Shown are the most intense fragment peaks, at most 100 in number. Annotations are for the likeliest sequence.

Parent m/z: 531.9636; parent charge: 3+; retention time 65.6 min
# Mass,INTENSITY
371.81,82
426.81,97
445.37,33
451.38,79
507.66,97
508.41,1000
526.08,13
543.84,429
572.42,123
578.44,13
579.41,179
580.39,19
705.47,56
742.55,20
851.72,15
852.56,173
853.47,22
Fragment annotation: 371.81 -> y4++, 426.81 -> b5++, 445.37 -> y5++, 451.38 -> y1, 508.41 -> y2, 543.84 -> b7++, 572.42 -> b8++, 579.41 -> y3, 580.39 -> y3 isotope, 705.47 -> b4, 742.55 -> y4, 852.56 -> b5, 853.47 -> b5 isotope
Peptide matches:
1) [+304.2071]-DADVFYAGK[+304.2071] 99%
Mods: a TMTpro tag on the N-terminus and a TMTpro tag on K9; Precursor mass error: -0.4 ppm; Share of listed intensity explained: 94%; Bond coverage: 5 of 8; Observed mass: 1592.869 Da

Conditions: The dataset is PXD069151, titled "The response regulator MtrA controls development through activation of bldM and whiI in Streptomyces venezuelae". Sampled organism(s): Streptomyces venezuelae. The sample was digested using trypsin. The spectra come from Orbitrap Eclipse, and fragmentation was by CID. Fragments were measured at unit resolution, so match them within 0.5 m/z.